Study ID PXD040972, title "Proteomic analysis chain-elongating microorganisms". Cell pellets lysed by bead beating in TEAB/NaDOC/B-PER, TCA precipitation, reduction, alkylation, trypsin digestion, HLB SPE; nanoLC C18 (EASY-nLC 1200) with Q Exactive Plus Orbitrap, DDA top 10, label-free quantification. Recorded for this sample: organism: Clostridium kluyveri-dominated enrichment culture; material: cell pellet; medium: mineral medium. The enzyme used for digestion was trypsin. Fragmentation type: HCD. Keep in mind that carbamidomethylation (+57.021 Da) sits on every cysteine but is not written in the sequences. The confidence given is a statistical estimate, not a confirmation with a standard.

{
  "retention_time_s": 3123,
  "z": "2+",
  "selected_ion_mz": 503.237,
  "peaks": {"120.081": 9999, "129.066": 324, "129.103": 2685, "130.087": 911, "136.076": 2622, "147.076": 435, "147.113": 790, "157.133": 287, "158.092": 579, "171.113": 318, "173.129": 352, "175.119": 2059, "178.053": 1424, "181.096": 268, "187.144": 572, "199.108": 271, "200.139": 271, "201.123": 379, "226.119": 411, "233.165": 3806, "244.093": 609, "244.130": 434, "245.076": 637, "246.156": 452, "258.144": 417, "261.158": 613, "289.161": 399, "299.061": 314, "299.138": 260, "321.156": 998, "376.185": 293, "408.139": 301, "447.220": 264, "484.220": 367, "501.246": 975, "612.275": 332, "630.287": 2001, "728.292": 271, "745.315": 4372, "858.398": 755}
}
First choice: FIDEYYR [almost certain]
Mods: none | Formula: C48H64N10O14 | Intensity explained: 71% | Bond coverage: 5 of 6 | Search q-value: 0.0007 | Measured neutral mass: 1004.459 Da | Order taken from the database: none
Annotation: immonium F 120.081 | immonium Y 136.076 | y1-NH3 158.092 | y1 175.119 | a2 233.165 | DE internal 245.076 | b2 261.158 | y2-NH3 321.156 | b3 376.185 | DEY internal 408.139 | y3-NH3 484.220 | y3 501.246 | y4-H2O 612.275 | y4 630.287 | y5-NH3 728.292 | y5 745.315 | y6 858.398